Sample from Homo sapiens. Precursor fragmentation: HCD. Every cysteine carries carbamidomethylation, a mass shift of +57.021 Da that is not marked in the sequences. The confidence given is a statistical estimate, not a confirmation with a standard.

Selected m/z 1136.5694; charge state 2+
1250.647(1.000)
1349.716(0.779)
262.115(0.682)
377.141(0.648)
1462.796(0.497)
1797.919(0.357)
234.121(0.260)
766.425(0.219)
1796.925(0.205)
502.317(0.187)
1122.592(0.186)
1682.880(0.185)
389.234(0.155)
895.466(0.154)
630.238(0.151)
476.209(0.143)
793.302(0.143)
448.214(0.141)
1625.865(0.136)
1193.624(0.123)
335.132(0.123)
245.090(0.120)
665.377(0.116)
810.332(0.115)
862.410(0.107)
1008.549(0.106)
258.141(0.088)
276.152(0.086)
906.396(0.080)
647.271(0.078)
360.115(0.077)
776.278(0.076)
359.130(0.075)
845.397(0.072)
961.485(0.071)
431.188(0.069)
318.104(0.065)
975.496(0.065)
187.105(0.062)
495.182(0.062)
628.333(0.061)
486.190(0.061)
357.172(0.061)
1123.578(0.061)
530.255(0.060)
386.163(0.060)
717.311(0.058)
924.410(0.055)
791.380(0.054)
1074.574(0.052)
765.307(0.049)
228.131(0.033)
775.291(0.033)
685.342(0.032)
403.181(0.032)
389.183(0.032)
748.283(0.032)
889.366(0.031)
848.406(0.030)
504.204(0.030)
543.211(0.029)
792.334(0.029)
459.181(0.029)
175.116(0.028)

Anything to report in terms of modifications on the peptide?
Modifications to report: none.

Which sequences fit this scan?
1. NFDVNGYIVGANIETYLLEK (near certain)

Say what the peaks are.
1250.647 = y(11) | 1349.716 = y(12) | 262.115 = b(2) | 377.141 = b(3) | 1462.796 = y(13) | 1797.919 = y(16) isotope | 234.121 = a(2) | 766.425 = y(6) | 1796.925 = y(16) | 502.317 = y(4) | 1122.592 = y(9) | 1682.880 = y(15) | 389.234 = y(3) | 895.466 = y(7) | 630.238 = b(6)-NH3 | 476.209 = b(4) | 793.302 = b(7)-NH3 | 448.214 = a(4) | 1625.865 = y(14) | 1193.624 = y(10) | 335.132 = internal-NGY | 245.090 = b(2)-NH3 | 665.377 = y(5) | 810.332 = b(7) | 1008.549 = y(8) | 258.141 = y(2)-H2O | 276.152 = y(2) | 906.396 = b(8)-NH3 | 647.271 = b(6) | 360.115 = b(3)-NH3 | 359.130 = b(3)-H2O | 357.172 = internal-NIE | 386.163 = internal-DVNG | 228.131 = internal-NI | 459.181 = b(4)-NH3

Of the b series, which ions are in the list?
b2, b3, b4, b6 and b7.